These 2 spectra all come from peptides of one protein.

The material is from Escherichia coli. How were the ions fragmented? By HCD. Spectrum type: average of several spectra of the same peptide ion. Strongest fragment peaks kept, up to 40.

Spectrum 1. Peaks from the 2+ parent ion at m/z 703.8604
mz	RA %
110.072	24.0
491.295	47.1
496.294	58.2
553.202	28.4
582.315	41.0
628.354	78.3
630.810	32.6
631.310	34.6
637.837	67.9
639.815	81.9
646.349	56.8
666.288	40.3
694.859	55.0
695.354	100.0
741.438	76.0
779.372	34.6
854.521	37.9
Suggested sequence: N[+0.9840]QGDHLLHSTRK
Assignment confidence: 99%
Ion assignments:
695.354: p-NH3++
628.354: y_5
741.438: y_6
637.837: y_11-NH3++
496.294: y_8++
646.349: y_11++
694.859: p-H2O++
491.295: y_4
582.315: y_10++
666.288: b_6
854.521: y_7
631.310: b_11++ M+1
779.372: b_7
630.810: b_11++
553.202: b_5
110.072: immonium H

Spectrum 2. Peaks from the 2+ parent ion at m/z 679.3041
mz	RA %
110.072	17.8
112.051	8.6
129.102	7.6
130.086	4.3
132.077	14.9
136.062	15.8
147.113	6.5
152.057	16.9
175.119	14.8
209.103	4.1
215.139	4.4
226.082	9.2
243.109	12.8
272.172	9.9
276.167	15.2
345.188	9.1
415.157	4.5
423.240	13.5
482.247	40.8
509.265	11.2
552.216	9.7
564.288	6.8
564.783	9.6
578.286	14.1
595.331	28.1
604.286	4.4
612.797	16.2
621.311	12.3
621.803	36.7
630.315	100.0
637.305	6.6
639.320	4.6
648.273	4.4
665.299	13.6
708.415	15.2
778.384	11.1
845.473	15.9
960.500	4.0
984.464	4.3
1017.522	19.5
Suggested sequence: NQGDHLLHS[+79.9663]TR
Assignment confidence: 95%
Ion assignments:
630.315: p-H3PO4++
482.247: y_4-H3PO4
595.331: y_5-H3PO4
1017.522: y_9-H3PO4
110.072: immonium H
845.473: y_7-H3PO4
276.167: y_2
708.415: y_6-H3PO4
175.119: y_1
665.299: b_6
423.240: y_7-H3PO4++
243.109: b_2
509.265: y_9-H3PO4++
778.384: b_7
552.216: b_5
226.082: b_2-NH3
345.188: y_3-H3PO4
637.305: a_6
415.157: b_4
648.273: b_6-NH3
984.464: b_9-H3PO4
960.500: y_8-H3PO4

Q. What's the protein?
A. Chaperone protein DnaK (dnaK, P0A6Y8).

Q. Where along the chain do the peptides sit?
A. NQGDHLLHSTR (537-547), NQGDHLLHSTRK (537-548).

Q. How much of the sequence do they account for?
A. Out of 638 residues, 12; that is 2%.